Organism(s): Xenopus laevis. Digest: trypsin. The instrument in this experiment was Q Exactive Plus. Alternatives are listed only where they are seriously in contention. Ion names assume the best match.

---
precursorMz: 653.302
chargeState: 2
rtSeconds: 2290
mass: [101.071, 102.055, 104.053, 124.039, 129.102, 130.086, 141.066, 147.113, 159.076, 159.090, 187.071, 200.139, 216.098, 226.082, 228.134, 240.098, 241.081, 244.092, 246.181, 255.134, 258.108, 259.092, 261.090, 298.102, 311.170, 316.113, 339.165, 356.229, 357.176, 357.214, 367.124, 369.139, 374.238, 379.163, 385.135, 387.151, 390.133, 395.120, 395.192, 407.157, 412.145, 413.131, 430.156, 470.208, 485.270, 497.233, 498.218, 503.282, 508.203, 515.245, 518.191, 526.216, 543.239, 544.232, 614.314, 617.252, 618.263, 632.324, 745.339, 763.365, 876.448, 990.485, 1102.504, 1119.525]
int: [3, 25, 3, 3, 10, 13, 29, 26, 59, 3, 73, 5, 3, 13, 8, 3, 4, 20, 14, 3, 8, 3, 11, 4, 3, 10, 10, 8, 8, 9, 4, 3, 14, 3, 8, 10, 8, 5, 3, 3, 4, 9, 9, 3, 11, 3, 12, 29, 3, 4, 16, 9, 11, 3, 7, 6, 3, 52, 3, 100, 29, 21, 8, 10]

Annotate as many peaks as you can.
147.11 = y1; 246.18 = y2; 374.24 = y3; 503.28 = y4; 632.32 = y5; 763.37 = y6; 876.45 = y7; 990.49 = y8; 1119.53 = y9; 187.07 = b2; 316.11 = b3; 430.16 = b4; 543.24 = b5; 129.10 = y1-H2O; 130.09 = y1-NH3; 356.23 = y3-H2O; 357.21 = y3-NH3; 485.27 = y4-H2O; 614.31 = y5-H2O; 1102.50 = y9-NH3; 298.10 = b3-H2O; 412.15 = b4-H2O; 413.13 = b4-NH3; 526.22 = b5-NH3; 159.08 = a2; 515.25 = a5; 200.14 = internal NL-CO; 216.10 = internal EN-CO; 226.08 = internal EN-H2O; 228.13 = internal NL; 240.10 = internal EQ-H2O; 241.08 = internal EE-H2O; 244.09 = internal EN; 258.11 = internal EQ; 259.09 = internal EE; 261.09 = internal ME; 339.17 = internal ENL-H2O; 357.18 = internal ENL; 369.14 = internal EEQ-H2O; 387.15 = internal EEQ; 390.13 = internal MEE; 518.19 = internal MEEQ; 101.07 = immonium Q; 102.06 = immonium E; 104.05 = immonium M

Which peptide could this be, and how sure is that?
1. GEENLMEEQVK, probability 0.99